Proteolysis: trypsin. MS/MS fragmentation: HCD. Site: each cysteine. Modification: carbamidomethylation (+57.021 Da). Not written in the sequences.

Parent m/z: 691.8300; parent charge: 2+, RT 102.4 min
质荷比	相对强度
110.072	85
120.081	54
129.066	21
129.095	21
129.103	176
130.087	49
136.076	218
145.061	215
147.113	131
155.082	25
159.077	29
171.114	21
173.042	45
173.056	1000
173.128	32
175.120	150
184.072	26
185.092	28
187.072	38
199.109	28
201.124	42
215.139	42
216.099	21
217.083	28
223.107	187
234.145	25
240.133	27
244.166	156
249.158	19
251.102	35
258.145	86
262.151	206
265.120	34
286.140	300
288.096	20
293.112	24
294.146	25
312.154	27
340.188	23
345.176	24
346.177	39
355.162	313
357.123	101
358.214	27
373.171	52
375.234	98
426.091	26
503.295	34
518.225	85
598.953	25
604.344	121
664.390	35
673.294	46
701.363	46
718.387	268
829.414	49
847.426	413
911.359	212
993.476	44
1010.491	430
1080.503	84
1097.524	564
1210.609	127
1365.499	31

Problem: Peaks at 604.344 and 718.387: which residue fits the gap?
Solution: The distance between the peaks is 114.043, which fits the residue mass of asparagine (N), 114.043.

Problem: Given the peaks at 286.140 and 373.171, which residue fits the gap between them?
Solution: Spacing 87.031 -> serine (S), residue mass 87.032.

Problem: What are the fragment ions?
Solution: 175.12 [y1], 262.15 [y2], 375.23 [y3], 503.30 [y4], 604.34 [y5], 718.39 [y6], 847.43 [y7], 1010.49 [y8], 1097.52 [y9], 1210.61 [y10], 173.06 [b1], 286.14 [b2], 373.17 [b3], 358.21 [y3-17], 701.36 [y6-17], 829.41 [y7-18], 993.48 [y8-17], 1080.50 [y9-17], 355.16 [b3-18], 518.23 [b4-18], 145.06 [a1], 258.15 [a2], 345.18 [a3], 173.13 [int IS-28], 201.12 [int IS], 216.10 [int NT], 223.11 [int SY-28], 251.10 [int SY], 265.12 [int YE-28], 293.11 [int YE], 136.08 [Y immonium]

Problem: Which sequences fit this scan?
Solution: [Carbamyl]-EISYENTQISR
Match confidence: 0.99